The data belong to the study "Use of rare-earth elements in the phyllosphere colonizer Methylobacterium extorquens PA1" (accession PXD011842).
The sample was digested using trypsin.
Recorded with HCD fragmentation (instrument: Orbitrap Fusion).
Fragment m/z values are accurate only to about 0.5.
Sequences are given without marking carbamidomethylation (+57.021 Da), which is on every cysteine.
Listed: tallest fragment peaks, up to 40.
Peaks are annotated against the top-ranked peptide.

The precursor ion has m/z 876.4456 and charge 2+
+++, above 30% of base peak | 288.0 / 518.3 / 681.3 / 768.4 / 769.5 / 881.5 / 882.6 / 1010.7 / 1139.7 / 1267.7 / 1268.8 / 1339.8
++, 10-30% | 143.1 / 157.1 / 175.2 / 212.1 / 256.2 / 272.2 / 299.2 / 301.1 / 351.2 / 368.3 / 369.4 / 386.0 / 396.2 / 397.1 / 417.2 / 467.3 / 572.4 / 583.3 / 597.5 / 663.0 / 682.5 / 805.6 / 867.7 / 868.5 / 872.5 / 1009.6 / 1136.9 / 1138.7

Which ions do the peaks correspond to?
y1 +R 175.2
y2 +L 288.0
y3 +E 417.2
y4 +T 518.3
y5 +Y 681.3
y6 +S 768.4
y7 +L 881.5
y8 +Q 1009.6
y9 +E 1138.7
y10 +E 1267.7
y14 2+ 805.6
b2 +AA 143.1
b3 +L 256.2
y1-H2O 157.1
b5-H2O 396.2
b6-H2O 467.3
parent-H2O 2+ 867.7
y5 isotope 682.5

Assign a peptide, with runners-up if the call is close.
AALGTAEEQLSYTELR
Probability correct: 99%
Close rivals: none